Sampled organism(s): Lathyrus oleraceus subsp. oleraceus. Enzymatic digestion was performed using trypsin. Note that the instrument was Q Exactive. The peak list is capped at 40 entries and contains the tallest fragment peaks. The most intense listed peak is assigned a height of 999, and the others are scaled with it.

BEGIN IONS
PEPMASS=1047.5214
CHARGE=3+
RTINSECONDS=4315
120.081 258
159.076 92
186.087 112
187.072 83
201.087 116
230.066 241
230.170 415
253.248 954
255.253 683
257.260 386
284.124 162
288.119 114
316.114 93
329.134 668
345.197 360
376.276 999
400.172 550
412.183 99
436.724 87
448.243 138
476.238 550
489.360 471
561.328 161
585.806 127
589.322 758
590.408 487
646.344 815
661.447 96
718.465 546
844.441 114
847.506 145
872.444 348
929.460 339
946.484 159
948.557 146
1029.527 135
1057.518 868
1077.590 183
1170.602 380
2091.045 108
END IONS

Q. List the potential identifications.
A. [TMT6plex]-DMIGPEGQIFSAEDADSAETEGATLK[TMT6plex] - 99%

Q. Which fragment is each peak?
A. 376.276 y1 | 489.360 y2 | 590.408 y3 | 661.447 y4 | 718.465 y5 | 847.506 y6 | 948.557 y7 | 1077.590 y8 | 345.197 b1 | 476.238 b2 | 589.322 b3 | 646.344 b4 | 872.444 b6 | 929.460 b7 | 1057.518 b8 | 1170.602 b9 | 448.243 a2 | 561.328 a3 | 844.441 a6 | 1029.527 a8 | 159.076 int(SA) | 186.087 int(GQ) | 187.072 int(EG) | 201.087 int(AE) | 284.124 int(GPE) | 288.119 int(SAE) | 316.114 int(AED) | 412.183 int(PEGQ) | 120.081 immonium F | 230.170 tag ion

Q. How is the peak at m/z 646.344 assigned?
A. Identity of m/z 646.344: b4 - the first 4 residues (DMIG), charge 1+.

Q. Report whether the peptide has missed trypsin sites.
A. None.

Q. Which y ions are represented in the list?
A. y1, y2, y3, y4, y5, y6, y7 and y8.

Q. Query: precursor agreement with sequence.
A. Calculated m/z: 1047.5164; error: +4.8 ppm.